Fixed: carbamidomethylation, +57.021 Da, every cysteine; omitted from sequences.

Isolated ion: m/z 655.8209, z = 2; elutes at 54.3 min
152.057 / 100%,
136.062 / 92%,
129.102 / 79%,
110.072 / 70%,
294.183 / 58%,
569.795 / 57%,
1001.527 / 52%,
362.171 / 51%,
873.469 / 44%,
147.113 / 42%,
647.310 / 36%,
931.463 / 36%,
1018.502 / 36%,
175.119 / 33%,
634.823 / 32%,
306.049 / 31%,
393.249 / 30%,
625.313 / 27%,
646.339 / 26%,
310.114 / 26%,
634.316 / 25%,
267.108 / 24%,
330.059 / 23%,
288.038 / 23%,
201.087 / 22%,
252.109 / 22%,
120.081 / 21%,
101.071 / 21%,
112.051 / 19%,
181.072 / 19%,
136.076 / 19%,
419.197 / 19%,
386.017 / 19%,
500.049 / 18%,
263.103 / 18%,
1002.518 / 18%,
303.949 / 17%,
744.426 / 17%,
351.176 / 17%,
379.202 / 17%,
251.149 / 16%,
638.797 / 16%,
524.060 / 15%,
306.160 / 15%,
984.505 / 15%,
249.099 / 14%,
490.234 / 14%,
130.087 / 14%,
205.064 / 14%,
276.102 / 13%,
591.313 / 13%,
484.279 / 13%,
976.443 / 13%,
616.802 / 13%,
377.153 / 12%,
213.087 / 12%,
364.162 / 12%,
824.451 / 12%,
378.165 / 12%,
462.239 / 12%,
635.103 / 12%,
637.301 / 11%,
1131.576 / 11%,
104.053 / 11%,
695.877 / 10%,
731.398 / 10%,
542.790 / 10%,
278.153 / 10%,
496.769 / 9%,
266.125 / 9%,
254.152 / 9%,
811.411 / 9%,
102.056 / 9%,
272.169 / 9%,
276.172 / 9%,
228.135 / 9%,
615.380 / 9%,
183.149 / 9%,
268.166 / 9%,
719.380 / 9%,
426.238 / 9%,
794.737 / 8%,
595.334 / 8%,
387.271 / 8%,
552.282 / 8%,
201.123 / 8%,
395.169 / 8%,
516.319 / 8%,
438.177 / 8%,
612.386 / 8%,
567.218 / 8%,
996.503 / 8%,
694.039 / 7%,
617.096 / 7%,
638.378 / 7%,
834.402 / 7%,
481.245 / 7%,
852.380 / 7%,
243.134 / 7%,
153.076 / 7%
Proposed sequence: [Carbamyl]-EHQEEVEVLR (75%)
Fragment ions: 175.119 = y1; 387.271 = y3; 516.319 = y4; 615.380 = y5; 744.426 = y6; 873.469 = y7; 1001.527 = y8; 569.795 = y9++; 310.114 = b2; 438.177 = b3; 567.218 = b4; 984.505 = y8-NH3; 647.310 = p-NH3++; 101.071 = imm. Q; 102.056 = imm. E; 110.072 = imm. H

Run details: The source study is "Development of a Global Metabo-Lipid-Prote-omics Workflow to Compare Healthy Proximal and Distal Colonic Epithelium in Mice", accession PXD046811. The sample derives from Mus musculus. The sample: genotype: wild type; health: healthy. Proteolytic enzyme: trypsin. Instrument = Q Exactive HF-X; fragmentation = HCD.